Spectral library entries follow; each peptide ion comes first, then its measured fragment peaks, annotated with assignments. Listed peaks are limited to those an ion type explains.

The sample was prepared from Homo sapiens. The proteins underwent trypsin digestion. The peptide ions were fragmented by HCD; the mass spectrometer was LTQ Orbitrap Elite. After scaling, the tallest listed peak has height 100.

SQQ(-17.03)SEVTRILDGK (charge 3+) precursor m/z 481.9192
peak(129.102, 36) <y1-H2O>
peak(130.086, 11) <y1-NH3>
peak(147.113, 17) <y1>
peak(186.123, 13) <y2-H2O>
peak(187.108, 7) <y2-NH3>
peak(189.087, 4) <int(SE-CO)>
peak(199.071, 8) <b2-NH3>
peak(204.134, 100) <y2>
peak(216.098, 6) <b2>
peak(217.082, 8) <int(SE)>
peak(240.097, 11) <int(QQ(-17.03))>
peak(299.136, 4) <a3>
peak(301.149, 5) <y3-H2O>
peak(309.117, 6) <b3-H2O>
peak(310.100, 9) <b3-NH3>
peak(319.160, 14) <y3>
peak(327.129, 11) <b3>
peak(401.742, 9) <y7²⁺>
peak(451.275, 12) <y8²⁺>
peak(498.299, 4) <int(RILD)>
peak(507.284, 4) <y9-NH3²⁺>
peak(515.795, 10) <y9²⁺>
peak(550.313, 6) <y10-H2O²⁺>
peak(559.312, 21) <y10²⁺>
peak(605.825, 7) <y11-H2O²⁺>
peak(614.826, 13) <y11²⁺>
peak(670.351, 13) <y12-NH3²⁺>
peak(678.859, 31) <y12²⁺>
peak(701.421, 4) <y6>
peak(802.479, 15) <y7>
peak(901.543, 14) <y8>
Estimated probability: 90%

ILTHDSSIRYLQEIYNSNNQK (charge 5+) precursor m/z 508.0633
peak(129.102, 35) <y1-H2O>
peak(136.076, 100) <imm Y>
peak(147.113, 10) <y1>
peak(199.180, 8) <a2>
peak(389.214, 8) <y3>
peak(503.256, 10) <y4>
peak(580.310, 6) <b5>
peak(590.286, 13) <y5>
peak(593.814, 12) <b10²⁺>
peak(650.357, 18) <b11²⁺>
peak(686.316, 7) <y6-H2O>
peak(687.304, 11) <y6-NH3>
peak(704.326, 17) <y6>
peak(714.382, 24) <b12²⁺>
peak(778.908, 36) <b13²⁺>
peak(850.371, 11) <y7-NH3>
Estimated probability: 99%